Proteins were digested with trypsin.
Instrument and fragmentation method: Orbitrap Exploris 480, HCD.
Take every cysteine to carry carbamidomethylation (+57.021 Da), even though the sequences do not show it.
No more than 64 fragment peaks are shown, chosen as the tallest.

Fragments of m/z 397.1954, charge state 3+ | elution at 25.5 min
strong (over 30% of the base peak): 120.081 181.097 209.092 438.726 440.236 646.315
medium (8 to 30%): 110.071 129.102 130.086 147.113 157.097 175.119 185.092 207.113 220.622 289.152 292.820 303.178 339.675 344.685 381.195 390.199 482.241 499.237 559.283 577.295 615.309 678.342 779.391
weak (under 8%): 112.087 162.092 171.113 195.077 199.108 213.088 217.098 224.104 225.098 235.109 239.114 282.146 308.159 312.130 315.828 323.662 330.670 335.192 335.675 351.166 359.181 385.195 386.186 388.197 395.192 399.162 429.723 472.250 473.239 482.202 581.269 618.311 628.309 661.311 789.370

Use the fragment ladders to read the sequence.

The precursor at m/z 397.1954 with charge 3+ has a neutral mass of 1188.564 Da.

Here is the y series, read from the C-terminus and starting from water plus a proton (19.018):
y1 175.119: +156.101 = R
y2 303.178: +128.059 = Q
y3 440.236: +137.058 = H
y4 577.295: +137.059 = H
y5 678.342: +101.047 = T
y6 779.391: +101.049 = T
From the last y ion up to MH+: 410.18 = a stretch of undetermined residues

These steps get as far as <410.18>TTHHQR, leaving the gaps open.

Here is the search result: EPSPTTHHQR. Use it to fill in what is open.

EPSP accounts for the 410.18 gap (calc. 410.180).
Peptide mass: 1188.564 Da (calculated).

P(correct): 99%
Peak identities: y1 = 175.119, y2 = 303.178, y3 = 440.236, y3 2+ = 220.622, y4 = 577.295, y4 2+ = 289.152, y5 = 678.342, y5 2+ = 339.675, y6 = 779.391, y6 2+ = 390.199, y7 2+ = 438.726, y7 3+ = 292.820, y8 2+ = 482.241, y4-H2O = 559.283, y5-NH3 = 661.311, y5-H2O 2+ = 330.670, y6-H2O 2+ = 381.195, y7-H2O 2+ = 429.723, y8-H2O 2+ = 473.239, b2-H2O = 209.092, a2 = 199.108, int PS-CO = 157.097, int PS = 185.092, int TH = 239.114, int PSP = 282.146, imm. H = 110.071, imm. R-NH3 = 112.087